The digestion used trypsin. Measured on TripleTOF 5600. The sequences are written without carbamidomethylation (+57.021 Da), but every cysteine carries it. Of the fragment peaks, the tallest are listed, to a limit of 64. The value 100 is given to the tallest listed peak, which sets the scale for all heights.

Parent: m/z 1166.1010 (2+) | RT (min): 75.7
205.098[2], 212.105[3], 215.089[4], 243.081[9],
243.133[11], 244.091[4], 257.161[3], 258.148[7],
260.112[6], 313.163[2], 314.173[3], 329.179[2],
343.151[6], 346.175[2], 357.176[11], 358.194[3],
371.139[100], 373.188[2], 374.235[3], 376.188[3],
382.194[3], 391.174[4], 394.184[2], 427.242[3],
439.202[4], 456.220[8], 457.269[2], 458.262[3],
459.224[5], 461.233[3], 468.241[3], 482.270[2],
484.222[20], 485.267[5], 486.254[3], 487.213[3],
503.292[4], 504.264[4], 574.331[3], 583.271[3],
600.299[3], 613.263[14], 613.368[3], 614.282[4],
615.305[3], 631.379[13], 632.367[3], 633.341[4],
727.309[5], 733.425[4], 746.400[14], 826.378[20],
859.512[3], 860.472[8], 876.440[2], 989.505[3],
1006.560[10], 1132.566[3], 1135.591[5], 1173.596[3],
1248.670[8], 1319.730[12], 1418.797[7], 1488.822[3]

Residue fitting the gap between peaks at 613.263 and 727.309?
The two peaks differ by 114.046; this matches asparagine (N), residue mass 114.043.

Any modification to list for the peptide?
Yes, list cyclisation to pyroglutamate on the N-terminus.

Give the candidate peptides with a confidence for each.
(-17.03)-QMQLENVSVALEFLDKENIK
Conf.: near certain, 99%

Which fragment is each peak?
a2 215.089
b2 243.081
internal LE 243.133
internal EN 244.091
internal ALE 314.173
internal LEN 357.176
b3 371.139
internal MQL 373.188
y3 374.235
internal FLD 376.188
b4 484.222
y4-H2O 485.267
y4-NH3 486.254
internal DKEN 487.213
y4 503.292
b5 613.263
y5-H2O 613.368
y5 631.379
b6 727.309
y6 746.400
b7 826.378
y8 1006.560
y9 1135.591
y10 1248.670
y11 1319.730
y12 1418.797
y13-NH3 1488.822

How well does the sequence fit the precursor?
Expected m/z 1166.0987; deviation +2.0 ppm.

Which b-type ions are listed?
b2, b3, b4, b5, b6 and b7.

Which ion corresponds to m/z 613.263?
That peak, m/z 613.263, is b5: the first 5 residues (QMQLE), charge 1+.